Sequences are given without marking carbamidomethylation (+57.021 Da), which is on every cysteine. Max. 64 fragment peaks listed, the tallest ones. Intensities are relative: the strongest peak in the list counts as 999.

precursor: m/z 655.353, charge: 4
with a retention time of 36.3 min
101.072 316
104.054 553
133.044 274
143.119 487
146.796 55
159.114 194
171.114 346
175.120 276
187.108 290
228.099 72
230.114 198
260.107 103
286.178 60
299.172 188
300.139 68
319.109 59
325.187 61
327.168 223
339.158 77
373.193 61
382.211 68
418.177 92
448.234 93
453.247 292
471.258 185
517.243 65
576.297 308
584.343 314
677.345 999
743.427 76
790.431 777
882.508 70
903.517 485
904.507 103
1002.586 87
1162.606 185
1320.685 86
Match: AVQTAILGGAMSVVSACVLLTQCLR, probability 99%
Share of listed intensity explained: 90%
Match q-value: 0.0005
Protein: Talin rod domain-containing protein 1 (TLNRD1, Q9H1K6)
Marked peaks: {"y1+": 175.120, "y3+": 448.234, "y4+": 576.297, "y5+": 677.345, "y6+": 790.431, "y7+": 903.517, "y8+": 1002.586, "y9+": 1162.606, "y11+": 1320.685, "b2+": 171.114, "b3+": 299.172, "b5+": 471.258, "b6+": 584.343, "b10+": 882.508, "b4-H2O+": 382.211, "b5-H2O+": 453.247, "a2+": 143.119, "internal SV-CO": 159.114, "internal SV": 187.108, "internal QT": 230.114, "internal CV": 260.107, "internal TAI": 286.178, "internal SAC": 319.109, "internal CVL": 373.193, "internal VSAC": 418.177, "imm(Q)": 101.072, "imm(M)": 104.054, "imm(C(cam))": 133.044}

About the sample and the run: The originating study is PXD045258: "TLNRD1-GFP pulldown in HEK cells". Taxon: Homo sapiens. Sample details: strain: HEK293T; material: cell lysate; genotype: transient expression of GFP; treatment: GFP bait (control); medium: DMEM with 10% fetal bovine serum; extract: GFP-Trap pulldown. The sample was digested using trypsin. Setup: Orbitrap Fusion Lumos, HCD.